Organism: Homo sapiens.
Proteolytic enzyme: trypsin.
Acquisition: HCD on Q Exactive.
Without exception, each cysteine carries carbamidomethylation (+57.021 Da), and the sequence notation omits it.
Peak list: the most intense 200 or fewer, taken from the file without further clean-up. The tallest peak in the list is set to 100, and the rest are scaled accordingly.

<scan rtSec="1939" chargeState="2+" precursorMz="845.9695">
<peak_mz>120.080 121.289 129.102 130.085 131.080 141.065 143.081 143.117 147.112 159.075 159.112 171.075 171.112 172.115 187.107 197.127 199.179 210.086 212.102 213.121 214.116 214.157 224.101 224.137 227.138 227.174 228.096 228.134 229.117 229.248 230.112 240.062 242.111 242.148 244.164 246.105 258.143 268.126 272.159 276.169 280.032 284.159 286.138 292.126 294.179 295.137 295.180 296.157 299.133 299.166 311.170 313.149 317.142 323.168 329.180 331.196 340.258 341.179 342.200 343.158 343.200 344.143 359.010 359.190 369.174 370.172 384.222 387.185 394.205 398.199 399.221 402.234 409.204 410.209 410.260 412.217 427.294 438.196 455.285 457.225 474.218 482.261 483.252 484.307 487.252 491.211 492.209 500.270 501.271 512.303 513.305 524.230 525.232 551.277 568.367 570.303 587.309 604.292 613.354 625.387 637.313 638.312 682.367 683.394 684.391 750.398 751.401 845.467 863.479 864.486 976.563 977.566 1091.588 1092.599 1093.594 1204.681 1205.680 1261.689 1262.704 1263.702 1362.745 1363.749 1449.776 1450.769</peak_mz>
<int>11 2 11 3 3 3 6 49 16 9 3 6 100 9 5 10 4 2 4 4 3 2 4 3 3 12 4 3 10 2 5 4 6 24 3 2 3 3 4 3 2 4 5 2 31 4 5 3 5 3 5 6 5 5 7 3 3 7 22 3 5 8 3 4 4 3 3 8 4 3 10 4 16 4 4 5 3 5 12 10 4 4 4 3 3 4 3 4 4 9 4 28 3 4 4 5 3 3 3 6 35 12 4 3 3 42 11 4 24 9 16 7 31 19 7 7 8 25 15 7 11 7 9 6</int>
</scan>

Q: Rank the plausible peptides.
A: VAASTGIDLLLLDDFK (prob. 0.99)

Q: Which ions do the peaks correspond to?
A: 120.080 (imm. F), 129.102 (y1-H2O), 130.085 (y1-NH3), 131.080 (AS-CO internal), 141.065 (AS-H2O internal), 143.081 (AA internal), 143.117 (a2), 147.112 (y1), 159.075 (AS internal), 171.112 (b2), 172.115 (b2 13C), 199.179 (LL-CO internal), 212.102 (AAS-H2O internal), 214.157 (a3), 224.137 (b3-H2O), 227.174 (LL internal), 228.096 (STG-H2O internal), 229.117 (ID internal), 230.112 (AAS internal), 242.148 (b3), 246.105 (STG internal), 272.159 (TGI internal), 276.169 (y2-H2O), 286.138 (GID internal), 294.179 (y2), 295.180 (y2 13C), 311.170 (b4-H2O), 317.142 (ASTG internal), 329.180 (b4), 340.258 (LLL internal), 342.200 (IDL internal), 343.200 (IDL internal 13C), 344.143 (LDD internal), 359.190 (STGI internal), 387.185 (TGID internal), 399.221 (GIDL internal), 409.204 (y3), 410.209 (y3 13C), 412.217 (b5-H2O), 455.285 (IDLL internal), 457.225 (LLDD internal), 487.252 (b6), 491.211 (LDDF internal), 524.230 (y4), 525.232 (y4 13C), 637.313 (y5), 638.312 (y5 13C), 750.398 (y6), 751.401 (y6 13C), 863.479 (y7), 864.486 (y7 13C), 976.563 (y8), 977.566 (y8 13C), 1091.588 (y9), 1092.599 (y9 13C), 1093.594 (y9 13C2), 1204.681 (y10), 1205.680 (y10 13C), 1261.689 (y11), 1262.704 (y11 13C), 1263.702 (y11 13C2), 1362.745 (y12), 1363.749 (y12 13C), 1449.776 (y13), 1450.769 (y13 13C)

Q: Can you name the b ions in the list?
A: b2, b3, b4 and b6.

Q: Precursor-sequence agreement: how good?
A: The expected m/z is 845.9667, making the error +3.3 ppm.

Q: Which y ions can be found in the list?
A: y1, y2, y3, y4, y5, y6, y7, y8, y9, y10, y11, y12 and y13.

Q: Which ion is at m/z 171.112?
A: That's b2 at m/z 171.112, in other words the first 2 residues (VA), charge 1+.